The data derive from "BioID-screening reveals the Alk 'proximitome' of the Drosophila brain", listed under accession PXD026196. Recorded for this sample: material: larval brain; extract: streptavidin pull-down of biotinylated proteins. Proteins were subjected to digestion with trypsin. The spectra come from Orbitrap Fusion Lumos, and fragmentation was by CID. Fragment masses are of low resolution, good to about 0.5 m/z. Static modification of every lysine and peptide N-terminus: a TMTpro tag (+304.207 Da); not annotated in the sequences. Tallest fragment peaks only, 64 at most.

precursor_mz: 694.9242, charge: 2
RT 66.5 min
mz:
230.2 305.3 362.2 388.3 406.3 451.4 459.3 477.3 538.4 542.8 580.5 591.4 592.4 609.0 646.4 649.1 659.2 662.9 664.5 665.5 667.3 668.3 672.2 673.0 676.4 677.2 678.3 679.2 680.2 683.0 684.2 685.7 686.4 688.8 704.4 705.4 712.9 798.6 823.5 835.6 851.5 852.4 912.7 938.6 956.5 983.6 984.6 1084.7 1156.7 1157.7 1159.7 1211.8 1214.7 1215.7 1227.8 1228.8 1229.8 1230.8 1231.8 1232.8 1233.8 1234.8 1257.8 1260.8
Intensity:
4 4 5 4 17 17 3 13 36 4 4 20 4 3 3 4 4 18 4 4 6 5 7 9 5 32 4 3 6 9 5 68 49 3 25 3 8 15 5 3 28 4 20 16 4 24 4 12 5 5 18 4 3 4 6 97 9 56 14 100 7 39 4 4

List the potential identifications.
TANLFSK [firm, 99%]

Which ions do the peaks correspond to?
- b(1), 406.3
- y(1), 451.4
- b(2)-H2O, 459.3
- b(2), 477.3
- y(2), 538.4
- b(3), 591.4
- b(3) M+1, 592.4
- p-H2O++, 685.7
- b(4), 704.4
- b(4) M+1, 705.4
- y(4), 798.6
- b(5), 851.5
- b(5) M+1, 852.4
- y(5), 912.7
- b(6), 938.6
- y(6), 983.6
- y(6) M+1, 984.6

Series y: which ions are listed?
y1, y2, y4, y5 and y6.

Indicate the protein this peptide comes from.
RH51979p (CG1648, Q8IGD2), residues 27 to 33 (other genes whose proteins hold it: 2).

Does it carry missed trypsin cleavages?
No missed cleavages.